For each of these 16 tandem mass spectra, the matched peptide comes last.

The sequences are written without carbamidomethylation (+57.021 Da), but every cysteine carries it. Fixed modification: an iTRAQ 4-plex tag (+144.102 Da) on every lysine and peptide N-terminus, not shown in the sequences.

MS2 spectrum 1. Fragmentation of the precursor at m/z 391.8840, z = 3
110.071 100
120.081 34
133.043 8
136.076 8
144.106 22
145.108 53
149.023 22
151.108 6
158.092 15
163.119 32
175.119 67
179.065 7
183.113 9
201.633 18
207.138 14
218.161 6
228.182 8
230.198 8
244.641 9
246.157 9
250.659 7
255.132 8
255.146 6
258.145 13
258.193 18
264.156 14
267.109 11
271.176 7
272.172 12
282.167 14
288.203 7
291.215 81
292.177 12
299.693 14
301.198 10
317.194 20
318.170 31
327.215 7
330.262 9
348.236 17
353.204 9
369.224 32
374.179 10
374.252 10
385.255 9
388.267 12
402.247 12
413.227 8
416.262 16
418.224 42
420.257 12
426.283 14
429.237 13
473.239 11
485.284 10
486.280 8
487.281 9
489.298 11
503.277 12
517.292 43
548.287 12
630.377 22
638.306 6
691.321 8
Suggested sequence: REPVEMLR - probable, 90%
Molecular formula: C47[13C]3H88N15[15N]O14S
Calculated monoisotopic mass: 1172.6458 Da
Share of listed intensity explained: 17%
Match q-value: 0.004
From protein: Thioredoxin domain-containing protein 16 (Txndc16, Q7TN22)
Precursor neutral mass: 1172.630 Da
Fragment ions: {"175.119": "y1", "288.203": "y2", "548.287": "y4", "151.108": "b1++", "264.156": "b3++", "158.092": "y1-NH3", "271.176": "y2-NH3", "413.227": "b2-NH3", "145.108": "whole tag"}

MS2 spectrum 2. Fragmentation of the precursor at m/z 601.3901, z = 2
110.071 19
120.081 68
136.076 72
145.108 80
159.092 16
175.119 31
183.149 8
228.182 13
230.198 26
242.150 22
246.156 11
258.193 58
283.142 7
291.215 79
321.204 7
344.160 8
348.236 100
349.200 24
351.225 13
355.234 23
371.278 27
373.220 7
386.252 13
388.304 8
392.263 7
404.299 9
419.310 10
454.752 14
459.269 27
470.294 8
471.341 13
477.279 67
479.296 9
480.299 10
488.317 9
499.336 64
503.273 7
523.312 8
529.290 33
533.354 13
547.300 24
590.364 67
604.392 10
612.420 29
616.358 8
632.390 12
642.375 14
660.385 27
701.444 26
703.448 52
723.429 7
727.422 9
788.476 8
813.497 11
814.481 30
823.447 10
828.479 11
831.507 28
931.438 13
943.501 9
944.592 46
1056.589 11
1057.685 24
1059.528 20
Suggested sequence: IIQLIEGK - secure, 99%
Molecular formula: C50[13C]6H100N12[15N]2O14
Calculated monoisotopic mass: 1200.7685 Da
Share of listed intensity explained: 55%
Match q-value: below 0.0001
From protein: 3'(2'),5'-bisphosphate nucleotidase 1 (Bpnt1, Q9Z0S1)
Precursor neutral mass: 1200.766 Da
Fragment ions: {"291.215": "y1", "348.236": "y2", "477.279": "y3", "590.364": "y4", "703.448": "y5", "831.507": "y6", "944.592": "y7", "258.193": "b1", "371.278": "b2", "499.336": "b3", "612.420": "b4", "459.269": "y3-H2O", "813.497": "y6-H2O", "814.481": "y6-NH3", "230.198": "a1", "471.341": "a3", "242.150": "IQ internal", "355.234": "IQL internal", "145.108": "whole tag"}

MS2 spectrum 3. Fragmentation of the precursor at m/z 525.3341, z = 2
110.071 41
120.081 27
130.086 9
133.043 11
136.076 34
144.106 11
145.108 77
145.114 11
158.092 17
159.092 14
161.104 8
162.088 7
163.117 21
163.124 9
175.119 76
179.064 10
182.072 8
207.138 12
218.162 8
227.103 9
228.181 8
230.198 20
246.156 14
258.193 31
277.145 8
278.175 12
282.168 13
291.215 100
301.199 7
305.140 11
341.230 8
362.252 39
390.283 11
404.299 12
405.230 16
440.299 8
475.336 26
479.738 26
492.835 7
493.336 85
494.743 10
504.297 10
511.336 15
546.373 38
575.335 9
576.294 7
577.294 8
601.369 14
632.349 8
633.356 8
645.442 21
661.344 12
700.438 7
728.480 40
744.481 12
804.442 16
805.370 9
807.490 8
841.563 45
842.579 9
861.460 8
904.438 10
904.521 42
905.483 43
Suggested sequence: LM[Oxidation]VALAK - secure, 99%
Molecular formula: C42[13C]6H88N10[15N]2O11S
Calculated monoisotopic mass: 1048.6558 Da
Share of listed intensity explained: 42%
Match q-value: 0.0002
From protein: Annexin A2 (Anxa2, P07356)
Precursor neutral mass: 1048.654 Da
Fragment ions: {"291.215": "y1", "362.252": "y2", "475.336": "y3", "546.373": "y4", "645.442": "y5", "258.193": "b1", "405.230": "b2", "504.297": "b3", "575.335": "b4", "728.480": "y6-CH4SO", "341.230": "b2-CH4SO", "440.299": "b3-CH4SO", "511.336": "b4-CH4SO", "230.198": "a1", "493.336": "precursor-CH4SO++", "145.108": "whole tag"}

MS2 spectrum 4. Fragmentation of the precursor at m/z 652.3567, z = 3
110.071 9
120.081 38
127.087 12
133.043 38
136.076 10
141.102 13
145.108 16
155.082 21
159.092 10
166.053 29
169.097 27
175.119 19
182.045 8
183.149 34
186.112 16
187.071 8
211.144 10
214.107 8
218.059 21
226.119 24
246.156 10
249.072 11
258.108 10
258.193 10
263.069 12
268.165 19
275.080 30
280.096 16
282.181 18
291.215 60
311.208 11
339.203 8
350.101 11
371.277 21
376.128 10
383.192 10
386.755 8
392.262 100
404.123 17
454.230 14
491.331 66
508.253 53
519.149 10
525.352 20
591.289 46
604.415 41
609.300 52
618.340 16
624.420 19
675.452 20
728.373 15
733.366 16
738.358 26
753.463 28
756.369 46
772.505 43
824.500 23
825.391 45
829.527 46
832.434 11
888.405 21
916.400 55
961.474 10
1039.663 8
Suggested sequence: TFDTFCPLGPALVTK - secure, 99%
Molecular formula: C85[13C]6H143N19[15N]2O24S
Calculated monoisotopic mass: 1954.0478 Da
Share of listed intensity explained: 66%
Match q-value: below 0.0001
From protein: Oxaloacetate tautomerase Fahd2a, mitochondrial (Fahd2a, Q3TC72)
Precursor neutral mass: 1954.048 Da
Fragment ions: {"291.215": "y1", "392.262": "y2", "491.331": "y3", "604.415": "y4", "675.452": "y5", "772.505": "y6", "386.755": "y6++", "829.527": "y7", "1039.663": "y9", "246.156": "b1", "508.253": "b3", "609.300": "b4", "756.369": "b5", "916.400": "b6", "591.289": "b4-H2O", "738.358": "b5-H2O", "728.373": "a5", "888.405": "a6", "127.087": "GP-CO internal", "141.102": "PA-CO internal", "155.082": "GP internal", "169.097": "PA internal", "183.149": "PL-CO internal", "211.144": "PL internal", "226.119": "GPA internal", "268.165": "PLG internal", "282.181": "PAL internal", "339.203": "LGPA internal", "120.081": "immonium F", "133.043": "immonium C(cam)", "145.108": "whole tag"}

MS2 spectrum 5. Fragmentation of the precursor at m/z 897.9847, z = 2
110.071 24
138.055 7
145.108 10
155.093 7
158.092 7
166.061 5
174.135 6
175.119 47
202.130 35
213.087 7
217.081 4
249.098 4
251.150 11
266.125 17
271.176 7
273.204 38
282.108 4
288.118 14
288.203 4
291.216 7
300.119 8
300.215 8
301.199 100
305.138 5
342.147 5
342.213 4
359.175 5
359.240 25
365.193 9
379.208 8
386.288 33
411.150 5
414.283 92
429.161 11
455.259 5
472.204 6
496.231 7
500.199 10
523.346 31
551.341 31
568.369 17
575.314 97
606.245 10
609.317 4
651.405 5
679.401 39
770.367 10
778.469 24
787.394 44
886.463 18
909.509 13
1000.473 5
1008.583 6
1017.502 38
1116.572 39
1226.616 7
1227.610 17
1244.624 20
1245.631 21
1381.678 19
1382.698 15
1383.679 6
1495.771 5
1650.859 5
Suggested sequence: GVLHQVMVPDSEALR - secure, 99%
Molecular formula: C75[13C]3H131N22[15N]O23S
Calculated monoisotopic mass: 1793.9580 Da
Share of listed intensity explained: 89%
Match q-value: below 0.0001
From protein: DnaJ homolog subfamily C member 11 (Dnajc11, Q5U458)
Precursor neutral mass: 1793.955 Da
Fragment ions: {"175.119": "y1", "288.203": "y2", "359.240": "y3", "575.314": "y5", "787.394": "y7", "886.463": "y8", "1017.502": "y9", "1116.572": "y10", "1244.624": "y11", "1381.678": "y12", "202.130": "b1", "301.199": "b2", "414.283": "b3", "551.341": "b4", "679.401": "b5", "778.469": "b6", "909.509": "b7", "455.259": "b7++", "1008.583": "b8", "158.092": "y1-NH3", "271.176": "y2-NH3", "342.213": "y3-NH3", "770.367": "y7-NH3", "1000.473": "y9-NH3", "1226.616": "y11-H2O", "1227.610": "y11-NH3", "174.135": "a1", "273.204": "a2", "386.288": "a3", "523.346": "a4", "651.405": "a5", "213.087": "PD internal", "217.081": "SE internal", "251.150": "LH internal", "266.125": "HQ internal", "282.108": "PDS-H2O internal", "288.118": "SEA internal", "300.119": "PDS internal", "359.175": "QVM internal", "365.193": "HQV internal", "379.208": "LHQ internal", "429.161": "PDSE internal", "496.231": "HQVM internal", "500.199": "PDSEA internal", "110.071": "immonium H", "145.108": "whole tag", "1245.631": "y11 isotope"}

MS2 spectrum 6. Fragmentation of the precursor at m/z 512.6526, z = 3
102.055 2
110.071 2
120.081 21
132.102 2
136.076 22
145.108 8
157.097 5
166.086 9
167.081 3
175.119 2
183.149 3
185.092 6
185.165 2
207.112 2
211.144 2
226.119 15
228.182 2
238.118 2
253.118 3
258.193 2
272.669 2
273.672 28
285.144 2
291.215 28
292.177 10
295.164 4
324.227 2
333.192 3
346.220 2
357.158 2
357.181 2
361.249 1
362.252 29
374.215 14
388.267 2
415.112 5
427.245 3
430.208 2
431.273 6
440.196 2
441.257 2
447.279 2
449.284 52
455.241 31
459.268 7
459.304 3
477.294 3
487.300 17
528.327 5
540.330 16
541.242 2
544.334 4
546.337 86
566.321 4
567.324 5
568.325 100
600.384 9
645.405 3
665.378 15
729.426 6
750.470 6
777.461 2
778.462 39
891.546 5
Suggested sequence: FYLPILVPSAK - secure, 99%
Molecular formula: C71[13C]6H122N14[15N]2O16
Calculated monoisotopic mass: 1534.9367 Da
Share of listed intensity explained: 78%
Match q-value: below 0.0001
From protein: Glycosyltransferase 8 domain-containing protein 1 (Glt8d1, Q6NSU3)
Precursor neutral mass: 1534.936 Da
Fragment ions: {"291.215": "y1", "362.252": "y2", "449.284": "y3", "546.337": "y4", "273.672": "y4++", "645.405": "y5", "292.177": "b1", "455.241": "b2", "568.325": "b3", "665.378": "b4", "778.462": "b5", "891.546": "b6", "431.273": "y3-H2O", "528.327": "y4-H2O", "427.245": "a2", "540.330": "a3", "750.470": "a5", "157.097": "PS-CO internal", "167.081": "PS-H2O internal", "183.149": "LP-CO internal", "185.092": "PS internal", "211.144": "LP internal", "324.227": "LPI internal", "120.081": "immonium F", "136.076": "immonium Y", "145.108": "whole tag"}

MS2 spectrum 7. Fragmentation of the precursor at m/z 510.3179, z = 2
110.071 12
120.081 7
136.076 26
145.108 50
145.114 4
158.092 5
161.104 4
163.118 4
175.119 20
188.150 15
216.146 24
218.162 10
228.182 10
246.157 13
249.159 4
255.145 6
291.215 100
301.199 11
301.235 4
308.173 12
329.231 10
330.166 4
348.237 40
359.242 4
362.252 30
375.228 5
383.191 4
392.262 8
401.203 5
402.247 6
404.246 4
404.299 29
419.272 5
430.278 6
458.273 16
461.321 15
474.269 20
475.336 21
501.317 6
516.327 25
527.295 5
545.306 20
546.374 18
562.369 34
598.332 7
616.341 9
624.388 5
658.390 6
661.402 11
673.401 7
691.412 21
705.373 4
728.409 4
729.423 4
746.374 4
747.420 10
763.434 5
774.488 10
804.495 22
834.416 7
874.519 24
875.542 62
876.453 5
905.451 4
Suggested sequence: ALESALK - secure, 99%
Molecular formula: C40[13C]6H82N10[15N]2O13
Calculated monoisotopic mass: 1018.6266 Da
Share of listed intensity explained: 46%
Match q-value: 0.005
Precursor neutral mass: 1018.621 Da
Fragment ions: {"291.215": "y1", "404.299": "y2", "475.336": "y3", "562.369": "y4", "691.412": "y5", "804.495": "y6", "216.146": "b1", "329.231": "b2", "458.273": "b3", "545.306": "b4", "616.341": "b5", "729.423": "b6", "673.401": "y5-H2O", "527.295": "b4-H2O", "598.332": "b5-H2O", "188.150": "a1", "301.235": "a2", "430.278": "a3", "501.317": "precursor-H2O++", "330.166": "LES internal", "401.203": "LESA internal", "145.108": "whole tag"}

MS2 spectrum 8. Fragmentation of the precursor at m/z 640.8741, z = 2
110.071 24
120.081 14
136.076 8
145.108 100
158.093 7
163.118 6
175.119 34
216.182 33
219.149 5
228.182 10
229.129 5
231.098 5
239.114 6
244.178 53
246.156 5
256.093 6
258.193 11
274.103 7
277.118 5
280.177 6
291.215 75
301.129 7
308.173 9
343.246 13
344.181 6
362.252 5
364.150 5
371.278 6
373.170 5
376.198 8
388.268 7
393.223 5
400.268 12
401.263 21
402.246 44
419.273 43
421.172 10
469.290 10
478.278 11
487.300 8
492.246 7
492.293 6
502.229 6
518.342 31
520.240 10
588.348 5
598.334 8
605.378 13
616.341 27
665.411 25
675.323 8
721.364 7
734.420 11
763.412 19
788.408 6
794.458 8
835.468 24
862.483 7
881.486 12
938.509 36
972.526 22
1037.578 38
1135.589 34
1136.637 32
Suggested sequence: VVGSEFVQK - secure, 99%
Molecular formula: C53[13C]6H97N13[15N]2O16
Calculated monoisotopic mass: 1279.7380 Da
Share of listed intensity explained: 66%
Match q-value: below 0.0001
From protein: 26S proteasome regulatory subunit 6B (Psmc4, P54775)
Precursor neutral mass: 1279.734 Da
Fragment ions: {"291.215": "y1", "419.273": "y2", "518.342": "y3", "665.411": "y4", "794.458": "y5", "881.486": "y6", "938.509": "y7", "1037.578": "y8", "244.178": "b1", "343.246": "b2", "400.268": "b3", "487.300": "b4", "616.341": "b5", "763.412": "b6", "862.483": "b7", "401.263": "y2-H2O", "402.246": "y2-NH3", "469.290": "b4-H2O", "598.334": "b5-H2O", "972.526": "b8-H2O", "216.182": "a1", "588.348": "a5", "256.093": "GSE-H2O internal", "274.103": "GSE internal", "277.118": "EF internal", "364.150": "SEF internal", "373.170": "VGSE internal", "421.172": "GSEF internal", "120.081": "immonium F", "145.108": "whole tag"}

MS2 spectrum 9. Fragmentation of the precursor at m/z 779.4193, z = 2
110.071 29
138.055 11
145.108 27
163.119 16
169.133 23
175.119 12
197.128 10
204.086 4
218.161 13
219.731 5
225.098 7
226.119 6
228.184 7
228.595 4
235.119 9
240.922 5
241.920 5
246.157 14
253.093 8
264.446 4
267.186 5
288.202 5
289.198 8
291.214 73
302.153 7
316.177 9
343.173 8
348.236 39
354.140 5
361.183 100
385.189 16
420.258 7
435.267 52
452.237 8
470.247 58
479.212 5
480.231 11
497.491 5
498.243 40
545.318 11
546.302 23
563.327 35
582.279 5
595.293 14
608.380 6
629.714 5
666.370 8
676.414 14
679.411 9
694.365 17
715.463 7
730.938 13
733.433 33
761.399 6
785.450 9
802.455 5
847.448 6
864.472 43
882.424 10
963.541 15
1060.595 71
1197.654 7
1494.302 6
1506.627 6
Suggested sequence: TDHPVMGIQSGK - secure, 99%
Molecular formula: C61[13C]6H112N18[15N]2O20S
Calculated monoisotopic mass: 1556.8224 Da
Share of listed intensity explained: 80%
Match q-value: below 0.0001
From protein: Enkurin (Enkur, Q6SP97)
Precursor neutral mass: 1556.824 Da
Fragment ions: {"291.214": "y1", "348.236": "y2", "435.267": "y3", "563.327": "y4", "676.414": "y5", "733.433": "y6", "864.472": "y7", "963.541": "y8", "1060.595": "y9", "1197.654": "y10", "246.157": "b1", "361.183": "b2", "498.243": "b3", "595.293": "b4", "694.365": "b5", "882.424": "b7", "545.318": "y4-H2O", "546.302": "y4-NH3", "847.448": "y7-NH3", "343.173": "b2-H2O", "480.231": "b3-H2O", "218.161": "a1", "470.247": "a3", "666.370": "a5", "169.133": "PV-CO internal", "197.128": "PV internal", "225.098": "DH-CO internal", "235.119": "HP internal", "253.093": "DH internal", "302.153": "MGI internal", "385.189": "PVMG internal", "110.071": "immonium H", "145.108": "whole tag"}

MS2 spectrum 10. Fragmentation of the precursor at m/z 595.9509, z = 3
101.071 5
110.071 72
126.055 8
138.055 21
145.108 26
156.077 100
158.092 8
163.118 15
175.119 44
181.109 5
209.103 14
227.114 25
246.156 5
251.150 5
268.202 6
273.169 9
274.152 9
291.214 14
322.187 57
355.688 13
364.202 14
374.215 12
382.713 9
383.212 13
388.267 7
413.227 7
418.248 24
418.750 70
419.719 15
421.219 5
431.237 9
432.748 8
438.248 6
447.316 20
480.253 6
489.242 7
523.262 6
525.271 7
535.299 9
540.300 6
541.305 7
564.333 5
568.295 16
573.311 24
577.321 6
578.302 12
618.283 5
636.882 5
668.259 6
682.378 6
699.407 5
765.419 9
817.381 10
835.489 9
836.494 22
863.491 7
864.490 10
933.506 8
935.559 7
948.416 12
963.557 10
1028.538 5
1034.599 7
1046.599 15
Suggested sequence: QSVNHQMAQEDAQR - secure, 99%
Molecular formula: C68[13C]3H116N25[15N]O26S
Calculated monoisotopic mass: 1784.8346 Da
Share of listed intensity explained: 28%
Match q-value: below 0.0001
From protein: Annexin A7 (Anxa7, Q07076)
Precursor neutral mass: 1784.831 Da
Fragment ions: {"175.119": "y1", "374.215": "y3", "489.242": "y4", "618.283": "y5", "817.381": "y7", "948.416": "y8", "273.169": "b1", "573.311": "b4", "355.688": "b5++", "419.719": "b6++", "158.092": "y1-NH3", "101.071": "immonium Q", "110.071": "immonium H", "145.108": "whole tag"}

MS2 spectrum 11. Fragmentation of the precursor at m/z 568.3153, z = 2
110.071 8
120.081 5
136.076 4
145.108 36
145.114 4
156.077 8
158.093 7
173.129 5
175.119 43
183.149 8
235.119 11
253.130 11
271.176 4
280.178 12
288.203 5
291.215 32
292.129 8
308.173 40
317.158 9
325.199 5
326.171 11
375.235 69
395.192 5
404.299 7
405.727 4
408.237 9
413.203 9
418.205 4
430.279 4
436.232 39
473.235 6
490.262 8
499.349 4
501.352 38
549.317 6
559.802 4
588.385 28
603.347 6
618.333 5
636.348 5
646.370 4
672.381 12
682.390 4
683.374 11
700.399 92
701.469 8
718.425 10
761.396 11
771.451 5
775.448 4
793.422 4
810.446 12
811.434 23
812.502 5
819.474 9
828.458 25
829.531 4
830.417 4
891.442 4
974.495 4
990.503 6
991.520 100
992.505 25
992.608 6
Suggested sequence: YQPIDSIR - secure, 99%
Molecular formula: C48[13C]3H82N13[15N]O15
Calculated monoisotopic mass: 1134.6155 Da
Share of listed intensity explained: 54%
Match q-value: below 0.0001
From protein: Anoctamin-10 (Ano10, Q8BH79)
Precursor neutral mass: 1134.616 Da
Fragment ions: {"175.119": "y1", "288.203": "y2", "375.235": "y3", "490.262": "y4", "603.347": "y5", "700.399": "y6", "828.458": "y7", "308.173": "b1", "436.232": "b2", "646.370": "b4", "761.396": "b5", "158.093": "y1-NH3", "271.176": "y2-NH3", "473.235": "y4-NH3", "682.390": "y6-H2O", "683.374": "y6-NH3", "810.446": "y7-H2O", "811.434": "y7-NH3", "405.727": "y7-H2O++", "830.417": "b6-H2O", "280.178": "a1", "408.237": "a2", "559.802": "precursor-NH3++", "326.171": "PID internal", "413.203": "PIDS internal", "136.076": "immonium Y", "145.108": "whole tag"}

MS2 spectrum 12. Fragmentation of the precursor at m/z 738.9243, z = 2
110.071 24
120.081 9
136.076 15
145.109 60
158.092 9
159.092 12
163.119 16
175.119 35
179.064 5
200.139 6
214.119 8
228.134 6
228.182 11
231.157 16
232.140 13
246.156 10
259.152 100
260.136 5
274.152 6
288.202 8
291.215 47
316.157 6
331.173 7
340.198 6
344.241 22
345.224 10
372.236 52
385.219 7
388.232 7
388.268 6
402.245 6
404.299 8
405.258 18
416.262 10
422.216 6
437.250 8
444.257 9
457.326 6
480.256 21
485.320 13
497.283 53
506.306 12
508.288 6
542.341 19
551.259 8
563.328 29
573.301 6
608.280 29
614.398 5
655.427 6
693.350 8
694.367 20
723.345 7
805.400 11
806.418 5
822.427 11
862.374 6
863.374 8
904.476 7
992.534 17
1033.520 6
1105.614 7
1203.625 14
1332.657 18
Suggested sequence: NIIGLQMGTNK - secure, 99%
Molecular formula: C58[13C]6H113N17[15N]2O18S
Calculated monoisotopic mass: 1475.8374 Da
Share of listed intensity explained: 49%
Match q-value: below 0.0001
From protein: Calponin-1 (Cnn1, Q08091)
Precursor neutral mass: 1475.834 Da
Fragment ions: {"291.215": "y1", "405.258": "y2", "506.306": "y3", "563.328": "y4", "694.367": "y5", "822.427": "y6", "992.534": "y8", "1105.614": "y9", "259.152": "b1", "372.236": "b2", "485.320": "b3", "542.341": "b4", "655.427": "b5", "388.232": "y2-NH3", "805.400": "y6-NH3", "231.157": "a1", "344.241": "a2", "457.326": "a3", "145.109": "whole tag"}

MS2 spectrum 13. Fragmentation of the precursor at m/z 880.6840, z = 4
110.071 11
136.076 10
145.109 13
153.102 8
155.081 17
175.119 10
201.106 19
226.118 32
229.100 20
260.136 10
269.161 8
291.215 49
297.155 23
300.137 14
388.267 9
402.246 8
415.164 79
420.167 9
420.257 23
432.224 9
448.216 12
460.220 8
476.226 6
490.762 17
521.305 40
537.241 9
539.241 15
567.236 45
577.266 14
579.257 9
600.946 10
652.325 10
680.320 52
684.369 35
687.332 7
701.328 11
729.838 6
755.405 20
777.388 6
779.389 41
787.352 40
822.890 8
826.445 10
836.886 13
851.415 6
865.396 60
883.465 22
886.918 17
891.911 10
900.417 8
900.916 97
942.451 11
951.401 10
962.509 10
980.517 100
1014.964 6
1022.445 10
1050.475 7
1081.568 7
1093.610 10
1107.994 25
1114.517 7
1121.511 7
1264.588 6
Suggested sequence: DCFIVYQGHHGDVGAPMADVILPGAAYTEK - secure, 99%
Molecular formula: C152[13C]6H239N39[15N]2O46S2
Calculated monoisotopic mass: 3518.7206 Da
Share of listed intensity explained: 87%
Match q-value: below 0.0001
From protein: NADH-ubiquinone oxidoreductase 75 kDa subunit, mitochondrial (Ndufs1, Q91VD9)
Precursor neutral mass: 3518.707 Da
Fragment ions: {"291.215": "y1", "420.257": "y2", "521.305": "y3", "684.369": "y4", "755.405": "y5", "826.445": "y6", "883.465": "y7", "980.517": "y8", "490.762": "y8++", "1093.610": "y9", "260.136": "b1", "420.167": "b2", "567.236": "b3", "680.320": "b4", "779.389": "b5", "942.451": "b6", "1264.588": "b9", "701.328": "b10++", "729.838": "b11++", "787.352": "b12++", "836.886": "b13++", "865.396": "b14++", "577.266": "b14+++", "900.916": "b15++", "600.946": "b15+++", "1014.964": "b17++", "1050.475": "b18++", "1107.994": "b19++", "402.246": "y2-H2O", "962.509": "y8-H2O", "891.911": "b15-H2O++", "539.241": "a3", "652.325": "a4", "155.081": "PG internal", "201.106": "PM-CO internal", "226.118": "GAP internal", "229.100": "PM internal", "297.155": "PGAA internal", "300.137": "APM internal", "415.164": "PMAD internal", "448.216": "VYQG internal", "460.220": "PGAAY internal", "110.071": "immonium H", "136.076": "immonium Y", "145.109": "whole tag"}

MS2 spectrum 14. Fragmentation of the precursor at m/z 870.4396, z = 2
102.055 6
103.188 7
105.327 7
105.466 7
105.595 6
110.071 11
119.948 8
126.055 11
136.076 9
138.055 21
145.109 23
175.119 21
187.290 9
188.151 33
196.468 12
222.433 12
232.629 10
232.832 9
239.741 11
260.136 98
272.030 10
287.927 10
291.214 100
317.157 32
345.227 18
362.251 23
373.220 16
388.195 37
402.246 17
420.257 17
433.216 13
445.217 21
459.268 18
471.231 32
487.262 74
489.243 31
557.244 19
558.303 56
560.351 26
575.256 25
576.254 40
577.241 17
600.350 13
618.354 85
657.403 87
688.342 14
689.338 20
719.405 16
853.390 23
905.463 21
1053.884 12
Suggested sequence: DINAYNGETPTEK - secure, 99%
Molecular formula: C69[13C]6H118N18[15N]2O27
Calculated monoisotopic mass: 1738.8617 Da
Share of listed intensity explained: 46%
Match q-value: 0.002
From protein: Peroxiredoxin-6 (Prdx6, O08709)
Precursor neutral mass: 1738.865 Da
Fragment ions: {"291.214": "y1", "420.257": "y2", "618.354": "y4", "719.405": "y5", "905.463": "y7", "260.136": "b1", "373.220": "b2", "487.262": "b3", "558.303": "b4", "402.246": "y2-H2O", "600.350": "y4-H2O", "345.227": "a2", "459.268": "a3", "102.055": "immonium E", "136.076": "immonium Y", "145.109": "whole tag"}

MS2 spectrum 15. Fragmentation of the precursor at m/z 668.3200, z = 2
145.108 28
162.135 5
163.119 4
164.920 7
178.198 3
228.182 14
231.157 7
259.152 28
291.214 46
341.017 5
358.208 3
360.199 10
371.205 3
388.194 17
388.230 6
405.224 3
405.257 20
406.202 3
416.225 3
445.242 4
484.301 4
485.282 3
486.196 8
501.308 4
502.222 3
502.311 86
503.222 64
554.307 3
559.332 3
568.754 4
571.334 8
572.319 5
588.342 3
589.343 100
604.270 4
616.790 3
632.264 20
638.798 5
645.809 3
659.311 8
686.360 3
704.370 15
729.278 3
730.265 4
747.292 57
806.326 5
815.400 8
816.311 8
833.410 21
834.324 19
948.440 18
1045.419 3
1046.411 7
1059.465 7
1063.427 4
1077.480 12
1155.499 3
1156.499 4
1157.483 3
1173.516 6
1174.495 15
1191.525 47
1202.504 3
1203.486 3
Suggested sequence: NEDEDSPNK - probable, 90%
Molecular formula: C48[13C]6H86N14[15N]2O23
Calculated monoisotopic mass: 1334.6194 Da
Share of listed intensity explained: 78%
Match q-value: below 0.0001
From protein: Large ribosomal subunit protein eL31 (Rpl31, P62900)
Precursor neutral mass: 1334.625 Da
Fragment ions: {"291.214": "y1", "405.257": "y2", "502.311": "y3", "589.343": "y4", "704.370": "y5", "833.410": "y6", "948.440": "y7", "1077.480": "y8", "259.152": "b1", "388.194": "b2", "503.222": "b3", "632.264": "b4", "747.292": "b5", "834.324": "b6", "1045.419": "b8", "388.230": "y2-NH3", "484.301": "y3-H2O", "485.282": "y3-NH3", "571.334": "y4-H2O", "572.319": "y4-NH3", "686.360": "y5-H2O", "815.400": "y6-H2O", "1059.465": "y8-H2O", "486.196": "b3-NH3", "729.278": "b5-H2O", "730.265": "b5-NH3", "816.311": "b6-H2O", "231.157": "a1", "360.199": "a2", "604.270": "a4", "806.326": "a6", "659.311": "precursor-H2O++", "145.108": "whole tag"}

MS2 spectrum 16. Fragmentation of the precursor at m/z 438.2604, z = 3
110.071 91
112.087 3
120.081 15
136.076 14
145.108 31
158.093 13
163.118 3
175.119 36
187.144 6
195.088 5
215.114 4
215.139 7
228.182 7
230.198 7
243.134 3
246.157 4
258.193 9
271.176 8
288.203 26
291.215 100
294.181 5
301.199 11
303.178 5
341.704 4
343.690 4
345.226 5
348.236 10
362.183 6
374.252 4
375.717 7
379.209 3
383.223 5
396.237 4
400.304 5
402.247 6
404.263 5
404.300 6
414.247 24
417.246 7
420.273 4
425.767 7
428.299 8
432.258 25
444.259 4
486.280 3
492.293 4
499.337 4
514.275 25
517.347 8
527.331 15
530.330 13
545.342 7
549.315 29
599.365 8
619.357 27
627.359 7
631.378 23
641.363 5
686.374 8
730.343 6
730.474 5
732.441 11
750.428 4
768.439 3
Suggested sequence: LSSLHTLELR - secure, 99%
Molecular formula: C55[13C]3H101N16[15N]O17
Calculated monoisotopic mass: 1311.7632 Da
Share of listed intensity explained: 51%
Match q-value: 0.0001
From protein: Leucine-rich repeat-containing protein 23 (Lrrc23, O35125)
Precursor neutral mass: 1311.759 Da
Fragment ions: {"175.119": "y1", "288.203": "y2", "417.246": "y3", "530.330": "y4", "631.378": "y5", "768.439": "y6", "258.193": "b1", "345.226": "b2", "432.258": "b3", "545.342": "b4", "341.704": "b5++", "158.093": "y1-NH3", "271.176": "y2-NH3", "750.428": "y6-H2O", "375.717": "y6-H2O++", "414.247": "b3-H2O", "527.331": "b4-H2O", "383.223": "b6-H2O++", "230.198": "a1", "404.263": "a3", "517.347": "a4", "187.144": "TL-CO internal", "215.139": "TL internal", "243.134": "LE internal", "110.071": "immonium H", "112.087": "immonium R-NH3", "145.108": "whole tag"}

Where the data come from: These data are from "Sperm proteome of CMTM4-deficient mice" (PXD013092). Sample: Mus musculus. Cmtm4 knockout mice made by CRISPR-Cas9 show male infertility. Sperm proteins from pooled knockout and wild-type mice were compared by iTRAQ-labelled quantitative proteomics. The sample: material: sperm; itraq mix: Cmtm4 knockout and wild type. The proteins underwent trypsin digestion. Source instrument: Q Exactive.